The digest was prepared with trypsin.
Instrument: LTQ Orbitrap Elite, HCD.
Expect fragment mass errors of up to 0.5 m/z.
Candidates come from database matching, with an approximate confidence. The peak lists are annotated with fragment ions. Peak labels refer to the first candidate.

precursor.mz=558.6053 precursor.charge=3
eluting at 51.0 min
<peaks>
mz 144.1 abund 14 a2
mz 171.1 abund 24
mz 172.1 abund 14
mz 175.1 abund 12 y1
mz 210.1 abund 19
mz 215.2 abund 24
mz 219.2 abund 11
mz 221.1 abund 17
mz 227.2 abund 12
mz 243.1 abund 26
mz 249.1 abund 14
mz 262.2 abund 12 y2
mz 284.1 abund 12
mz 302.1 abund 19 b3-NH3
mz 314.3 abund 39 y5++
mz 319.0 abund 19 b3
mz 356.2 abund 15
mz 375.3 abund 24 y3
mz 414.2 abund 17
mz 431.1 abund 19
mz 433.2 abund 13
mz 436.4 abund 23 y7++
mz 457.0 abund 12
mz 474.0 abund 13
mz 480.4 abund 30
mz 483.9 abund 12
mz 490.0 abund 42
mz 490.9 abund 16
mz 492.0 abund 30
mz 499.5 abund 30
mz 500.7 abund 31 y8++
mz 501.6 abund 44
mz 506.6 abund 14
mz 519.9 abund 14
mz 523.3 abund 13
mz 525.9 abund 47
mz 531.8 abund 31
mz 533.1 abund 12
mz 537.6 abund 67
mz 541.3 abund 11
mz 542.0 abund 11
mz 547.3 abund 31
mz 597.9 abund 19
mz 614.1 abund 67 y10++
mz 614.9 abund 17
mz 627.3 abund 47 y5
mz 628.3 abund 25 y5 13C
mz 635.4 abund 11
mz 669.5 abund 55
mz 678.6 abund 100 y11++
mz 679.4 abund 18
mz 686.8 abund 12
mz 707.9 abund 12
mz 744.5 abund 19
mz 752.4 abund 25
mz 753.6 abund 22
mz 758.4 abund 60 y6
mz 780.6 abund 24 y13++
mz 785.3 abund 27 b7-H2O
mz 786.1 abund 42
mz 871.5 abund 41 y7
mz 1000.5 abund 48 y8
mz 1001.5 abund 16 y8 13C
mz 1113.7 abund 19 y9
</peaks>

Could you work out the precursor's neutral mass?
First m/z − 1.00728, then × 3: 1672.794 Da.

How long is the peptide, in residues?
14 residues in total.

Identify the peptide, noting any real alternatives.
NGM[Oxidation]EIIELMHDISR, 99%